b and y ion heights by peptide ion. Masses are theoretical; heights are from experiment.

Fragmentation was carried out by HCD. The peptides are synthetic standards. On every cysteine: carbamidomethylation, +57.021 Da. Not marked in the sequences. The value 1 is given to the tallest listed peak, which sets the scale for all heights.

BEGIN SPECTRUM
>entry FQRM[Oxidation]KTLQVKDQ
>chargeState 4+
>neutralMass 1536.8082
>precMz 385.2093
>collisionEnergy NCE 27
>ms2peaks
(147.076 0.28) [y1] (216.621 0.08) [b3^2] (245.137 0.07) [y4^2] (262.103 0.36) [y2] (276.134 0.22) [b2] (307.837 0.03) [b7^3] (350.524 0.06) [b8^3] (354.187 0.16) [b5^2] (365.708 0.08) [y6^2] (390.198 1.00) [y3]
(404.710 0.36) [b6^2] (416.232 0.15) [y7^2] (421.568 0.20) [y10^3] (432.235 0.24) [b3] (461.252 0.42) [b7^2] (464.254 0.59) [y11^3] (464.587 0.85) [b11^3] (489.267 0.94) [y4] (525.282 0.28) [b8^2] (574.816 0.40) [b9^2]
(617.325 0.09) [y5] (631.848 0.06) [y10^2] (638.863 0.09) [b10^2] (696.377 0.06) [b11^2] (707.366 0.10) [b5]
END SPECTRUM

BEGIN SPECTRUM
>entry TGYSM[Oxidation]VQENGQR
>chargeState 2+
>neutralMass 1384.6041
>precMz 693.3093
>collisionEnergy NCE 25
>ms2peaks
(159.076 0.04) [b2] (175.119 0.12) [y1] (303.178 0.04) [y2] (322.140 0.29) [b3] (360.199 0.25) [y3] (409.172 0.12) [b4] (474.242 0.33) [y4] (489.227 0.08) [y8^2] (532.743 0.38) [y9^2] (556.207 0.17) [b5]
(603.284 0.50) [y5] (614.275 0.46) [y10^2] (642.786 0.04) [y11^2] (655.276 0.29) [b6] (731.343 1.00) [y6] (783.334 0.12) [b7] (830.411 0.62) [y7] (912.377 0.08) [b8] (977.447 0.29) [y8] (1026.420 0.04) [b9]
(1064.479 0.67) [y9]
END SPECTRUM

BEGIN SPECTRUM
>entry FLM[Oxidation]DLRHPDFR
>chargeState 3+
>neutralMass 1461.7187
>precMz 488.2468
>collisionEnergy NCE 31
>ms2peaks
(175.119 0.07) [y1] (261.160 0.09) [b2] (267.637 0.14) [y4^2] (322.187 1.00) [y2] (336.167 0.02) [y5^2] (408.195 0.02) [b3] (437.214 0.05) [y3] (470.759 0.51) [y7^2] (528.273 0.13) [y8^2] (534.267 0.13) [y4]
(571.277 0.02) [b9^2] (601.790 0.38) [y9^2] (658.332 0.20) [y10^2] (671.326 0.06) [y5] (792.407 0.04) [b6] (929.466 0.03) [b7]
END SPECTRUM

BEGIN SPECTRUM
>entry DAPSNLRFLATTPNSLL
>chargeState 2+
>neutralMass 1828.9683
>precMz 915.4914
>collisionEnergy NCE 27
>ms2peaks
(187.071 0.03) [b2] (245.186 0.08) [y2] (284.124 0.01) [b3] (332.218 0.02) [y3] (371.156 0.01) [b4] (446.261 0.02) [y4] (543.314 1.00) [y5] (593.814 0.02) [b11^2] (598.283 0.04) [b6] (644.361 0.26) [y6]
(745.409 0.04) [y7] (749.886 0.02) [b14^2] (754.384 0.07) [b7] (793.402 0.11) [b15^2] (816.446 0.05) [y8] (822.459 0.08) [y15^2] (849.944 0.02) [b16^2] (901.453 0.04) [b8] (1014.537 0.24) [b9] (1085.574 0.24) [b10]
(1186.621 0.27) [b11] (1232.700 0.04) [y11] (1287.669 0.79) [b12] (1345.784 0.01) [y12] (1459.827 0.01) [y13] (1498.765 0.05) [b14] (1585.797 0.04) [b15]
END SPECTRUM

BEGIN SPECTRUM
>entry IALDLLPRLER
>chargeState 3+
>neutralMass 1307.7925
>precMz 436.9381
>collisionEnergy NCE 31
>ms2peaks
(175.119 0.10) [y1] (185.128 0.13) [b2] (335.703 0.04) [y5^2] (392.245 0.03) [y6^2] (413.239 0.02) [b4] (448.787 0.43) [y7^2] (506.301 0.23) [y8^2] (562.843 0.84) [y9^2] (598.362 1.00) [y10^2] (670.399 0.03) [y5]
END SPECTRUM

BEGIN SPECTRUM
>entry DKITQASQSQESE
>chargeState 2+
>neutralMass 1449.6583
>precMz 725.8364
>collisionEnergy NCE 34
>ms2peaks
(148.060 0.57) [y1] (235.092 1.00) [y2] (244.129 0.27) [b2] (329.182 0.01) [b6^2] (357.213 0.25) [b3] (364.135 0.10) [y3] (372.698 0.02) [b7^2] (436.727 0.02) [b8^2] (458.261 0.18) [b4] (480.243 0.06) [b9^2]
(492.194 0.05) [y4] (544.273 0.04) [b10^2] (579.226 0.07) [y5] (586.320 0.15) [b5] (608.794 0.06) [b11^2] (657.357 0.24) [b6] (707.284 0.02) [y6] (744.389 0.10) [b7] (794.316 0.02) [y7] (865.353 0.02) [y8]
(872.447 0.14) [b8] (959.479 0.08) [b9] (1087.538 0.09) [b10] (1216.580 0.08) [b11]
END SPECTRUM

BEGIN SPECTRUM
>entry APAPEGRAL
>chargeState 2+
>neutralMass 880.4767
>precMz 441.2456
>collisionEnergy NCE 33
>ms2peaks
(132.102 0.04) [y1] (169.097 0.48) [b2] (240.134 0.09) [b3] (321.682 0.49) [y6^2] (340.180 0.03) [b7^2] (357.201 0.03) [y7^2] (405.727 0.05) [y8^2] (416.262 0.16) [y4] (545.304 0.15) [y5] (642.357 1.00) [y6]
(713.394 0.46) [y7] (810.447 0.07) [y8]
END SPECTRUM

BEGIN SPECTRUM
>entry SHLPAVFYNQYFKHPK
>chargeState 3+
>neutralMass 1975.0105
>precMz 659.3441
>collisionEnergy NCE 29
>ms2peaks
(147.113 0.17) [y1] (225.098 0.95) [b2] (244.166 0.38) [y2] (338.182 0.75) [b3] (381.224 0.12) [y3] (506.272 0.04) [b5] (509.319 0.02) [y4] (531.280 0.02) [y8^2] (605.341 0.12) [b6] (612.812 0.05) [y9^2]
(656.388 0.08) [y5] (686.346 0.09) [y10^2] (735.880 0.09) [y11^2] (752.409 0.10) [b7] (771.399 0.05) [y12^2] (819.451 0.11) [y6] (819.925 1.00) [y13^2] (876.467 0.36) [y14^2] (915.472 0.05) [b8] (947.510 0.05) [y7]
(1061.553 0.12) [y8] (1157.574 0.02) [b10] (1224.616 0.08) [y9] (1371.684 0.08) [y10]
END SPECTRUM

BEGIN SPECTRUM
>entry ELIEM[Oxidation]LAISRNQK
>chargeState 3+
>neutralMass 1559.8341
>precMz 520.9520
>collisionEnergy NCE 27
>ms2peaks
(147.113 0.02) [y1] (243.134 0.11) [b2] (316.677 0.04) [y5^2] (373.219 0.05) [y6^2] (408.738 0.09) [y7^2] (465.280 0.14) [y8^2] (538.798 0.32) [y9^2] (603.319 1.00) [y10^2] (632.347 0.04) [y5] (659.861 0.59) [y11^2]
(716.403 0.03) [y12^2] (745.432 0.04) [y6] (816.469 0.03) [y7]
END SPECTRUM

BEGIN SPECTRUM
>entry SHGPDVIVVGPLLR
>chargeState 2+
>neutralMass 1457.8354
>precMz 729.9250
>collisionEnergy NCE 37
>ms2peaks
(175.119 0.13) [y1] (225.098 1.00) [b2] (282.120 0.25) [b3] (288.203 0.02) [y2] (494.199 0.05) [b5] (498.340 0.05) [y4] (555.361 0.19) [y5] (593.268 0.05) [b6] (654.430 0.15) [y6] (686.409 0.04) [y13^2]
(706.352 0.03) [b7] (753.498 0.23) [y7] (805.420 0.02) [b8] (866.582 0.25) [y8] (965.651 0.21) [y9] (1080.678 0.05) [y10] (1177.730 0.25) [y11] (1234.752 0.57) [y12]
END SPECTRUM

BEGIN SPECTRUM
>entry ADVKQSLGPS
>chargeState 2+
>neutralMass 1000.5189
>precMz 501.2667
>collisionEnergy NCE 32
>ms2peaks
(106.050 0.03) [y1] (187.071 0.10) [b2] (203.103 1.00) [y2] (260.124 0.39) [y3] (286.140 0.04) [b3] (315.166 0.02) [b6^2] (373.208 0.03) [y4] (414.235 0.03) [b4] (460.240 0.01) [y5] (542.293 0.10) [b5]
(588.299 0.03) [y6] (629.325 0.12) [b6] (716.394 0.23) [y7] (742.409 0.08) [b7] (799.431 0.22) [b8] (815.462 0.08) [y8] (930.489 0.03) [y9]
END SPECTRUM

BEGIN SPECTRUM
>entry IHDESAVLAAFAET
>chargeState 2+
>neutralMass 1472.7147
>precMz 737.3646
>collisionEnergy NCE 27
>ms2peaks
(120.066 0.05) [y1] (249.108 0.18) [y2] (251.150 0.09) [b2] (320.145 0.09) [y3] (366.177 0.03) [b3] (376.682 0.03) [b7^2] (433.224 0.32) [b8^2] (467.214 0.11) [y4] (468.743 1.00) [b9^2] (495.220 0.04) [b4]
(504.261 0.90) [b10^2] (538.251 0.05) [y5] (577.796 0.30) [b11^2] (582.252 0.04) [b5] (609.288 0.03) [y6] (613.314 0.11) [b12^2] (653.289 0.13) [b6] (722.372 0.03) [y7] (752.357 0.44) [b7] (865.441 0.31) [b8]
(936.479 0.40) [b9] (979.509 0.02) [y10] (1007.516 0.81) [b10] (1154.584 0.21) [b11] (1225.621 0.18) [b12]
END SPECTRUM

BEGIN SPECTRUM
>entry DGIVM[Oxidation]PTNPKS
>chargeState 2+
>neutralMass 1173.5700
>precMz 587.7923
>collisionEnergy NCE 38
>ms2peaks
(106.050 0.10) [y1] (173.056 0.11) [b2] (234.145 0.14) [y2] (286.140 0.76) [b3] (331.198 0.65) [y3] (385.208 0.12) [b4] (395.692 0.03) [y7^2] (445.241 0.19) [y4] (532.244 0.03) [b5] (546.288 0.08) [y5]
(643.341 1.00) [y6] (790.376 0.23) [y7] (889.445 0.13) [y8]
END SPECTRUM